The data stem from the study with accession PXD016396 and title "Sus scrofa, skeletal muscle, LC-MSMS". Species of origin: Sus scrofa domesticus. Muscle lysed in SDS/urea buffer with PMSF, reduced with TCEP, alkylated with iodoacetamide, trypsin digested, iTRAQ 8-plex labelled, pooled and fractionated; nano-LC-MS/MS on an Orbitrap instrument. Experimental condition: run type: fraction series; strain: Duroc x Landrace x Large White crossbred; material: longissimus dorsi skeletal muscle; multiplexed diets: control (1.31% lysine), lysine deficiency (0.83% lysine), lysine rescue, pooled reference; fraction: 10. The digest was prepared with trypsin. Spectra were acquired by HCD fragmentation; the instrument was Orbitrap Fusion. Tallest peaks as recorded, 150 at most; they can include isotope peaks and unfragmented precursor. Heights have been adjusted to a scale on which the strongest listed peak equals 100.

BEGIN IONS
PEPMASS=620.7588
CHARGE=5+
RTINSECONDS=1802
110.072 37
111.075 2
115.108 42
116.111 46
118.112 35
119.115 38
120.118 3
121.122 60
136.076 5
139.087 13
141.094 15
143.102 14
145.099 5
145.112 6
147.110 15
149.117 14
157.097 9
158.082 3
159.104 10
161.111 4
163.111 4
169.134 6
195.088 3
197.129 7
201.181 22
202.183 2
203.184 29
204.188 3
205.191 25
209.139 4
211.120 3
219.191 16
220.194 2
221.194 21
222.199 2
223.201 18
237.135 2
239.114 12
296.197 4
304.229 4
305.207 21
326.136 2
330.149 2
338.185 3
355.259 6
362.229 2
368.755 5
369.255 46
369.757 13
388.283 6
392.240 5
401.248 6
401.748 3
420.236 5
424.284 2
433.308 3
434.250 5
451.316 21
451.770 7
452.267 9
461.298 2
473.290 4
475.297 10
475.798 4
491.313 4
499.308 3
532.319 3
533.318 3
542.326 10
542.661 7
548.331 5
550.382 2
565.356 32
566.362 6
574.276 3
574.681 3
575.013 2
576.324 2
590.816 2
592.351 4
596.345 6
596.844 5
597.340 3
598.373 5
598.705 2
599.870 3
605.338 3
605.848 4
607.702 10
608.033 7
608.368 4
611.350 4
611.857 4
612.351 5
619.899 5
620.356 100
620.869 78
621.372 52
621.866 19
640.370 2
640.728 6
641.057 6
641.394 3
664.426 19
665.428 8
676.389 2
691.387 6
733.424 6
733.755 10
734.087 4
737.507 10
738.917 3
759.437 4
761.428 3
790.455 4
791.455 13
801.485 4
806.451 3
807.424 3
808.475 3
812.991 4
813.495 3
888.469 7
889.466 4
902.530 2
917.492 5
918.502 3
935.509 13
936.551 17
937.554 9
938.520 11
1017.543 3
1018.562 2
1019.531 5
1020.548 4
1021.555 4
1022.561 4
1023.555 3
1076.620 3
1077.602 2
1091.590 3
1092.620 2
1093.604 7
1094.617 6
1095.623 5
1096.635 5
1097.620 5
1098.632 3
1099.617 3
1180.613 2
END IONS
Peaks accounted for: y1 (451.316) | y2 (565.356) | y3 (664.426) | y4 (801.485) | y4²⁺ (401.248) | y5 (902.530) | y5²⁺ (451.770) | y6 (1017.543) | y7 (1180.613) | y7²⁺ (590.816) | b1 (737.507) | b1²⁺ (369.255) | b3²⁺ (475.297) | b4²⁺ (532.319) | b5³⁺ (499.308) | b6²⁺ (812.991) | b6³⁺ (542.326) | b7³⁺ (574.681) | b8³⁺ (607.702) | b9³⁺ (640.728) | b11²⁺ (1099.617) | b11³⁺ (733.424) | y1-H2O (433.308) | y2-NH3 (548.331) | int(PVV) (296.197) | int(NK[iTRAQ8plex]E) (676.389) | int(PDNK[iTRAQ8plex]E) (888.469) | imm(H) (110.072) | imm(Y) (136.076) | tag reporter (115.108) | tag reporter (116.111) | tag reporter (118.112) | tag reporter (119.115) | tag reporter (120.118) | tag reporter (121.122) | imm(H) M+1 (111.075) | b1²⁺ M+1 (369.757) | y4²⁺ M+1 (401.748) | b3²⁺ M+1 (475.798) | b6³⁺ M+1 (542.661) | y2 M+1 (566.362) | b7³⁺ M+1 (575.013) | b8³⁺ M+1 (608.033) | b8³⁺ M+2 (608.368) | b9³⁺ M+1 (641.057) | b9³⁺ M+2 (641.394) | y3 M+1 (665.428) | b11³⁺ M+1 (733.755) | b11³⁺ M+2 (734.087) | b6²⁺ M+1 (813.495) | int(PDNK[iTRAQ8plex]E) M+1 (889.466)
Putative peptide: [iTRAQ8plex]-K[iTRAQ8plex]PDNK[iTRAQ8plex]EPVVYDTHVNK[iTRAQ8plex]
Estimated confidence: almost certain
Chemical formula: C111[13C]28H227N35[15N]4O39
Calculated monoisotopic mass: 3098.7799 Da
Error: -7.2 ppm
Share of listed intensity explained: 41%
Backbone bonds with an ion: 14 of 15
Order not shown by the fragments: P2-D3